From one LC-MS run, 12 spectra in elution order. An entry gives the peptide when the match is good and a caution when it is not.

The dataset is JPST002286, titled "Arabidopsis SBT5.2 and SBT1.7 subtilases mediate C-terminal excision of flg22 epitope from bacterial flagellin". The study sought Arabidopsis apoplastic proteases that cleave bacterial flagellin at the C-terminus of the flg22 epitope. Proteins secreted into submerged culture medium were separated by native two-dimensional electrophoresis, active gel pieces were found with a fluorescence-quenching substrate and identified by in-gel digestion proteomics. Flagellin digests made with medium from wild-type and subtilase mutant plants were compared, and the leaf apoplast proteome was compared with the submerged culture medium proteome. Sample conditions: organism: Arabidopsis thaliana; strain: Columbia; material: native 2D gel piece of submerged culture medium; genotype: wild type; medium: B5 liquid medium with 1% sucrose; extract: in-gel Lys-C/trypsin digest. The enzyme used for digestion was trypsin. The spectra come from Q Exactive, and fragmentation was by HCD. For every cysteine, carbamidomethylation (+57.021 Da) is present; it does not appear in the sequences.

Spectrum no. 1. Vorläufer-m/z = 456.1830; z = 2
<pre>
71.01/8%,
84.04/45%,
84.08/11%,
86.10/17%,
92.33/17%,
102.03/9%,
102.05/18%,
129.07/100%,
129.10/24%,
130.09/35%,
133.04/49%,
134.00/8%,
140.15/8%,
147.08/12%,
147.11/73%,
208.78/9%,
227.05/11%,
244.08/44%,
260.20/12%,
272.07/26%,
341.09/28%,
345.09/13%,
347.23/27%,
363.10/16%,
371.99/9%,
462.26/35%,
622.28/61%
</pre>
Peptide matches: {"ECCDSIK": "firm"}
Theoretical neutral mass: 910.3525 Da
Cleavages seen: 5 of 6
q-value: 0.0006
Neutral mass: 910.351 Da
Ion assignments:
147.11: y1
260.20: y2
347.23: y3
462.26: y4
622.28: y5
129.10: y1-H2O
130.09: y1-NH3
272.07: b2-H2O
102.05: a1
345.09: internal CDS-H2O
363.10: internal CDS
84.04: immonium E-H2O
84.08: immonium K-NH3
86.10: immonium L/I
133.04: immonium C(cam)

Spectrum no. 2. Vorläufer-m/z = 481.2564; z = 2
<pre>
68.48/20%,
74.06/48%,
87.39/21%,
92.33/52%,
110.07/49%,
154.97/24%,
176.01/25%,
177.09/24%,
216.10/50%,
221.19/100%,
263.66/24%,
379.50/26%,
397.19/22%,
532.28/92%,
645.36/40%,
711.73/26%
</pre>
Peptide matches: {"TNTITAQGR": "good"}
Theoretical neutral mass: 960.4989 Da
Cleavages seen: 3 of 8
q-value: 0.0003
Neutral mass: 960.498 Da
Ion assignments:
532.28: y5
645.36: y6
216.10: b2
74.06: a1

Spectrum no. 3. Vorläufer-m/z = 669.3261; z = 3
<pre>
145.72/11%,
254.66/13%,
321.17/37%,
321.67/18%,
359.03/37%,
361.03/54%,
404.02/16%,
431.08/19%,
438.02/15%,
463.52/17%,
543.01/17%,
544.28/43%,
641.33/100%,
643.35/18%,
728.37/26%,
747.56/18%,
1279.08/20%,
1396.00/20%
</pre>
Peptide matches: {"VSTAIATDTTTDTSPPSQGR": "tentative"}
Neutral mass: 2004.956 Da
Ion assignments:
544.28: y5
641.33: y6
321.17: y6^2
728.37: y7

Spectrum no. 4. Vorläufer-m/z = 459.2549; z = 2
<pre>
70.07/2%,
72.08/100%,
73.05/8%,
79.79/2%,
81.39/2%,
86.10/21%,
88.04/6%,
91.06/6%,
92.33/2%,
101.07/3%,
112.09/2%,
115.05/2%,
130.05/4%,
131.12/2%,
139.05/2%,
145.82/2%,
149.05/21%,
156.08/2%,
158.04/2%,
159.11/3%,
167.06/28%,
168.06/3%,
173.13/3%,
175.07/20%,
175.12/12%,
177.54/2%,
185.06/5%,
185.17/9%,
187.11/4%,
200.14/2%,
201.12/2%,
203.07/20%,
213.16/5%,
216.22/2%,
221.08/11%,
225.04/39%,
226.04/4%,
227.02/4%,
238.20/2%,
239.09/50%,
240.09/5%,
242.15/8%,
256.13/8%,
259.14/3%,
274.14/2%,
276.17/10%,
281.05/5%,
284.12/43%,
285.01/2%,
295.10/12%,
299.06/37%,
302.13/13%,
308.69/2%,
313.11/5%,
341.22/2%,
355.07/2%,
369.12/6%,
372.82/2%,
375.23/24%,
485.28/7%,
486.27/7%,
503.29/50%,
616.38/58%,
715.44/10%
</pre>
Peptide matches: {"DSVLQVTR": "firm"}
Theoretical neutral mass: 916.4978 Da
Cleavages seen: 6 of 7
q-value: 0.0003
Neutral mass: 916.495 Da
Ion assignments:
175.12: y1
276.17: y2
375.23: y3
503.29: y4
616.38: y5
715.44: y6
203.07: b2
302.13: b3
259.14: y2-NH3
485.28: y4-H2O
486.27: y4-NH3
185.06: b2-H2O
284.12: b3-H2O
88.04: a1
175.07: a2
274.14: a3
159.11: internal SV-CO
173.13: internal VT-CO
185.17: internal VL-CO
187.11: internal SV
201.12: internal VT
213.16: internal VL
242.15: internal LQ
341.22: internal VLQ
72.08: immonium V
86.10: immonium L/I
101.07: immonium Q
112.09: immonium R-NH3

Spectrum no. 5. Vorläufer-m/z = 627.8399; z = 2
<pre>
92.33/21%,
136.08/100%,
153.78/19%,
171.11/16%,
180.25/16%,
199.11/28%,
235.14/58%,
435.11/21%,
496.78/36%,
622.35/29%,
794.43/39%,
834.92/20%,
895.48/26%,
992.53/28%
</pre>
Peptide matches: {"VYPTTAIYGAAK": "good"}
Theoretical neutral mass: 1253.6656 Da
Cleavages seen: 4 of 11
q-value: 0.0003
Neutral mass: 1253.665 Da
Ion assignments:
622.35: y6
794.43: y8
895.48: y9
992.53: y10
496.78: y10^2
235.14: a2
171.11: internal PT-CO
199.11: internal PT
136.08: immonium Y

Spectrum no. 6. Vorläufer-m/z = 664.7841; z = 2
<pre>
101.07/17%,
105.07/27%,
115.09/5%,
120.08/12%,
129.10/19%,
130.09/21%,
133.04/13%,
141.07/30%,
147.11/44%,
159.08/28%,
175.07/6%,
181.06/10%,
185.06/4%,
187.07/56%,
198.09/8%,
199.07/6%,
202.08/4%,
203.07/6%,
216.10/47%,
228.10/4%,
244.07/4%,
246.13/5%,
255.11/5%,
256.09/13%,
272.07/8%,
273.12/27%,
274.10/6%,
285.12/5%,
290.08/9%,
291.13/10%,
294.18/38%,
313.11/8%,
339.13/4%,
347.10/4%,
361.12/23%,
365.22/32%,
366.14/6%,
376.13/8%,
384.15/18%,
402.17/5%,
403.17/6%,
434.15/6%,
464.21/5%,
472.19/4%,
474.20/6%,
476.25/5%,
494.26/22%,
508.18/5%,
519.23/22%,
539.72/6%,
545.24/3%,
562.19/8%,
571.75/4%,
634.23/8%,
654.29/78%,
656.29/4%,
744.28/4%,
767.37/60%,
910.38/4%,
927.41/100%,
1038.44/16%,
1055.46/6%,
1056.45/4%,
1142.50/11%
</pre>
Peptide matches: {"ADSQCLCEAFK": "firm"}
Theoretical neutral mass: 1327.5537 Da
Cleavages seen: 9 of 10
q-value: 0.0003
Neutral mass: 1327.554 Da
Ion assignments:
147.11: y1
294.18: y2
365.22: y3
494.26: y4
654.29: y5
767.37: y6
927.41: y7
464.21: y7^2
1055.46: y8
1142.50: y9
571.75: y9^2
187.07: b2
274.10: b3
562.19: b5
129.10: y1-H2O
130.09: y1-NH3
476.25: y4-H2O
910.38: y7-NH3
1038.44: y8-NH3
519.23: y8-H2O^2
256.09: b3-H2O
384.15: b4-H2O
159.08: a2
175.07: internal DS-CO
185.06: internal DS-H2O
198.09: internal SQ-H2O
203.07: internal DS
216.10: internal SQ
272.07: internal CE-H2O
290.08: internal CE
361.12: internal CEA
376.13: internal SQC
403.17: internal LCE
434.15: internal CLC
474.20: internal LCEA
101.07: immonium Q
120.08: immonium F
133.04: immonium C(cam)

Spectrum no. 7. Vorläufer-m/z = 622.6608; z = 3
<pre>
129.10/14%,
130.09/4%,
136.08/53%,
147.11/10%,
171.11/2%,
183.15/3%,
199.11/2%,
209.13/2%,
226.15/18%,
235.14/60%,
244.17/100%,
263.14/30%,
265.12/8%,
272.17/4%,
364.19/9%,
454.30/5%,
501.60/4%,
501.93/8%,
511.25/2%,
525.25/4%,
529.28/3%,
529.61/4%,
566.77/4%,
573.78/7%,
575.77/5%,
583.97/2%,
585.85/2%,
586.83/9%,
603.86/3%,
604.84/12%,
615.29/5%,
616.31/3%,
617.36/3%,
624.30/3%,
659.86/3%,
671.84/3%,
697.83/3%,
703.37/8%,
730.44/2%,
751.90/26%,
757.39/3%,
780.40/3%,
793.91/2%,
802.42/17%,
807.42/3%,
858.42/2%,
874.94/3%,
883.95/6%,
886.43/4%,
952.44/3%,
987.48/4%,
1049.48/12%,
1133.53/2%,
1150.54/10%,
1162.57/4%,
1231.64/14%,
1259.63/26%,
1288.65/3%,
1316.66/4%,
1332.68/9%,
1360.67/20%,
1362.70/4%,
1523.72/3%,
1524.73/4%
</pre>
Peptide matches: {"VYTPSTSLRDEYPIPK": "firm"}
Theoretical neutral mass: 1864.9571 Da
Cleavages seen: 9 of 15
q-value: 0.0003
Neutral mass: 1864.961 Da
Ion assignments:
147.11: y1
244.17: y2
454.30: y4
617.36: y5
659.86: y11^2
703.37: y12^2
751.90: y13^2
501.60: y13^3
802.42: y14^2
883.95: y15^2
263.14: b2
364.19: b3
129.10: y1-H2O
130.09: y1-NH3
226.15: y2-H2O
793.91: y14-NH3^2
874.94: y15-H2O^2
616.31: b11-H2O^2
697.83: b12-H2O^2
235.14: a2
171.11: internal TP-CO
199.11: internal TP
265.12: internal YT
136.08: immonium Y

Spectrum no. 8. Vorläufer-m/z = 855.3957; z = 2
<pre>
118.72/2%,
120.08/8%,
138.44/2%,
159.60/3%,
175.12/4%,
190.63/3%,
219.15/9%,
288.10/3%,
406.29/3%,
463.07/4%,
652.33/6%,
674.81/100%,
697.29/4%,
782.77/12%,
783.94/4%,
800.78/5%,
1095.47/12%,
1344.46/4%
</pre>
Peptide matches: {"FVDPRPCGESGFWR": "good"}
Theoretical neutral mass: 1708.7780 Da
Cleavages seen: 4 of 13
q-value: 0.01
Neutral mass: 1708.777 Da
Ion assignments:
175.12: y1
652.33: y5
1095.47: y9
674.81: y11^2
219.15: a2
120.08: immonium F

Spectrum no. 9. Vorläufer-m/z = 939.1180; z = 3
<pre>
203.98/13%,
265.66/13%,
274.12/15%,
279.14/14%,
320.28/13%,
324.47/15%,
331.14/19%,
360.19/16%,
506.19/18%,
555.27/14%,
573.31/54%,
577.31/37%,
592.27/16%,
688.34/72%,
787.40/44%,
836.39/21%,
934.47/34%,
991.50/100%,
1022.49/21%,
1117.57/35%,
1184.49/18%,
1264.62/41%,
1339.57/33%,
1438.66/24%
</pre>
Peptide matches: {"IFGANSM(+15.99)VSVSDDVICLGFVDGGVNAR": "good"}
Theoretical neutral mass: 2814.3317 Da
Cleavages seen: 11 of 26
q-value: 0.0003
Neutral mass: 2814.332 Da
Ion assignments:
360.19: y3
573.31: y6
688.34: y7
787.40: y8
934.47: y9
991.50: y10
1264.62: y12
836.39: b8
1022.49: b10
1339.57: b13
1438.66: b14
274.12: internal IC
331.14: internal CLG

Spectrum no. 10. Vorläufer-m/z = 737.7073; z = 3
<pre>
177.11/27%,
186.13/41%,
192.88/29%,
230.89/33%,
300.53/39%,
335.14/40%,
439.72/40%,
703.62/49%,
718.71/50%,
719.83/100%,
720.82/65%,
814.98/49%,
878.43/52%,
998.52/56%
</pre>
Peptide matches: {"GKLGKPSHLGDENKSGNTESR": "tentative"}
Neutral mass: 2210.100 Da
Ion assignments:
878.43: y8
439.72: y8^2
186.13: b2

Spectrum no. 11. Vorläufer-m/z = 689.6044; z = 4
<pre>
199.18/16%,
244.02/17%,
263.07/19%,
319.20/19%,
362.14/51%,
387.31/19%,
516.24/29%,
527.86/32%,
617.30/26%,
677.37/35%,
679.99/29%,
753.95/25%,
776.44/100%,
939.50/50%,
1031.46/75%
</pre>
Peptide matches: {"(-17.03)-QQRPLAVYVVDM(+15.99)VLLPGEMFGEHK": "tentative"}
Neutral mass: 2754.388 Da
Ion assignments:
617.30: y5
1031.46: y9
516.24: y9^2
677.37: b6
776.44: b7
939.50: b8
263.07: internal DM(+15.99)
362.14: internal VDM(+15.99)

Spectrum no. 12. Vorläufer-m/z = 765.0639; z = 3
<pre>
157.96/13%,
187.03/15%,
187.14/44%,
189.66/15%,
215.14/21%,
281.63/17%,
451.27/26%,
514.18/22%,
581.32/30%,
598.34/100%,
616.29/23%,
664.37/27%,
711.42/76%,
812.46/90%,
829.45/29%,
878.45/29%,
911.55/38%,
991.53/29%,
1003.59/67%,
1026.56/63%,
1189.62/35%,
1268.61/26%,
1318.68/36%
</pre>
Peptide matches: {"TPLSSLTFQEYDVTLFLYR": "good"}
Theoretical neutral mass: 2292.1678 Da
Cleavages seen: 8 of 18
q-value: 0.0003
Neutral mass: 2292.170 Da
Ion assignments:
451.27: y3
598.34: y4
711.42: y5
812.46: y6
911.55: y7
1026.56: y8
1189.62: y9
1318.68: y10
581.32: y4-NH3
829.45: b8-H2O
187.14: internal LT-CO
215.14: internal LT